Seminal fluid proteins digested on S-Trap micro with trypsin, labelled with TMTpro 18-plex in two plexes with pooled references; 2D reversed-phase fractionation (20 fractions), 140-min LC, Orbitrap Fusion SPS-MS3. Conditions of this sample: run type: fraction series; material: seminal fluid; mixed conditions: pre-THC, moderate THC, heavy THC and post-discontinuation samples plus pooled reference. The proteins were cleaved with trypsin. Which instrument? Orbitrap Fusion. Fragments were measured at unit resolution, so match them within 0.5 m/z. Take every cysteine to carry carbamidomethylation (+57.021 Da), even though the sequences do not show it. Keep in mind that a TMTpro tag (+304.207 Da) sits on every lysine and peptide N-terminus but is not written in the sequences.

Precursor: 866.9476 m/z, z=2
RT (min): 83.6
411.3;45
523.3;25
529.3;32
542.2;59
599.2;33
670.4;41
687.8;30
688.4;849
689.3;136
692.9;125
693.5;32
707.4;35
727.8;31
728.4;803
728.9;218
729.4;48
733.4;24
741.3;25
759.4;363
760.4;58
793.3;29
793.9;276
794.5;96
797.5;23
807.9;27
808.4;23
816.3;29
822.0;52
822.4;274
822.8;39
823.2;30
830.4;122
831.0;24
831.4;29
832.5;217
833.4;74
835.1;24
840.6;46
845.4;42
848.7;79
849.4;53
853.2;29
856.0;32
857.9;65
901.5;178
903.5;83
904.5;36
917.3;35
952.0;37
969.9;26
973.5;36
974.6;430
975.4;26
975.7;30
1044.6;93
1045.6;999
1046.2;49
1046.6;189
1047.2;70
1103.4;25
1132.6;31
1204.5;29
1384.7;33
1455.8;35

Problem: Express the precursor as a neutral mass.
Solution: 1731.881 Da. Working: subtract the proton mass 1.00728 from the m/z, then multiply by 2.

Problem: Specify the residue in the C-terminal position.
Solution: A (alanine).

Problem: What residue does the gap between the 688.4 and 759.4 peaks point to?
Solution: A difference of 71.0 is observed; it matches alanine (A), residue mass 71.0.

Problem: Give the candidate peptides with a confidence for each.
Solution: DAQNVAAAPELAMGA
Probability correct: 0.99
Next best: none close

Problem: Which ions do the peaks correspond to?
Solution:
ion	m/z
y7-H2O	670.4
y7	688.4
y7 13C	689.3
b4	733.4
y8-H2O	741.3
y8	759.4
y8 13C	760.4
y9	830.4
b5	832.5
b5 13C	833.4
precursor-H2O 2+	857.9
y10	901.5
b6	903.5
b6 13C	904.5
b7	974.6
b8	1045.6
b11	1384.7
b12	1455.8